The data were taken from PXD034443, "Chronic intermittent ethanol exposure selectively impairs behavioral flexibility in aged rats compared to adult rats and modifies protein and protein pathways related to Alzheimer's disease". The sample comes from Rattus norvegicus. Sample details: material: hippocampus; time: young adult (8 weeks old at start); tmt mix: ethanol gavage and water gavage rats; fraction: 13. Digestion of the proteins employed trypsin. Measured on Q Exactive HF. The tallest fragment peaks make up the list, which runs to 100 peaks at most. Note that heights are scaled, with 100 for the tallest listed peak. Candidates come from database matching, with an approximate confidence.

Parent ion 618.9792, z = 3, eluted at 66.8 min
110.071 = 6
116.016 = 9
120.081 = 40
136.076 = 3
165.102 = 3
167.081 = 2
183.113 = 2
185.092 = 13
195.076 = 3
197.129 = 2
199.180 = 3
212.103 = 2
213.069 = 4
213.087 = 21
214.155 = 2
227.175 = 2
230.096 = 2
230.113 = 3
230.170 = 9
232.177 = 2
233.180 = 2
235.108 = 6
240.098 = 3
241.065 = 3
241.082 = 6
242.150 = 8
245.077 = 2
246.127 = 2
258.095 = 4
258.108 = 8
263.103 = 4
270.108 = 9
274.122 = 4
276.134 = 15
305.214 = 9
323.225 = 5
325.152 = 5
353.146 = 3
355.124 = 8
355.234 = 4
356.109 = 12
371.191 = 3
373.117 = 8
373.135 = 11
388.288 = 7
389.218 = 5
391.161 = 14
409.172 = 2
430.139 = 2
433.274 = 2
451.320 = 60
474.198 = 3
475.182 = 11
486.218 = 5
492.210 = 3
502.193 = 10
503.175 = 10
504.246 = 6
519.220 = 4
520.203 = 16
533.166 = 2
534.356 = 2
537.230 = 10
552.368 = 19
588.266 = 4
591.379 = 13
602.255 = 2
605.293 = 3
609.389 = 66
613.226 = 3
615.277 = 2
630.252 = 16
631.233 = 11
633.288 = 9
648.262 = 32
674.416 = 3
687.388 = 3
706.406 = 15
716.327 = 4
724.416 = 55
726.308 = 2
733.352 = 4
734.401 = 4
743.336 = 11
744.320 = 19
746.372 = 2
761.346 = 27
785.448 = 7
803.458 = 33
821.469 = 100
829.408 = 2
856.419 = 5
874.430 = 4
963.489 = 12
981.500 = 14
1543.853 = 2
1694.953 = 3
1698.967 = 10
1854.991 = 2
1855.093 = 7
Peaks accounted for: y1 451.320 | y2 552.368 | y3 609.389 | y4 724.416 | y5 821.469 | y6 981.500 | b2 258.108 | b3 373.135 | b4 520.203 | b5 648.262 | b6 761.346 | b7 874.430 | y2-H2O 534.356 | y3-H2O 591.379 | y4-H2O 706.406 | y5-H2O 803.458 | y6-H2O 963.489 | b2-H2O 240.098 | b2-NH3 241.082 | b3-H2O 355.124 | b3-NH3 356.109 | b4-H2O 502.193 | b4-NH3 503.175 | b5-H2O 630.252 | b5-NH3 631.233 | b6-H2O 743.336 | b6-NH3 744.320 | b7-H2O 856.419 | a2 230.113 | a4 492.210 | a6 733.352 | internal PD-CO 185.092 | internal LL-CO 199.180 | internal PD 213.087 | internal QL-CO 214.155 | internal LL 227.175 | internal DF-CO 235.108 | internal QL 242.150 | internal ED 245.077 | internal LC[+57.0215]-CO 246.127 | internal DF 263.103 | internal PDG 270.108 | internal LC[+57.0215] 274.122 | internal FQ 276.134 | internal QLL 355.234 | internal C[+57.0215]PD 373.117 | internal FQL 389.218 | internal DFQ 391.161 | internal C[+57.0215]PDG 430.139 | internal DFQL 504.246 | imm(F) 120.081 | whole tag 305.214
Likeliest peptide: QEDFQLLC[+57.0215]PDGTK[+304.2071] (near certain)
Modifications: carbamidomethylation on C8 and a TMTpro tag on K13; Error: +0.2 ppm; Backbone bonds with an ion: 11 of 12; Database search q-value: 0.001; Measured neutral mass: 1853.916 Da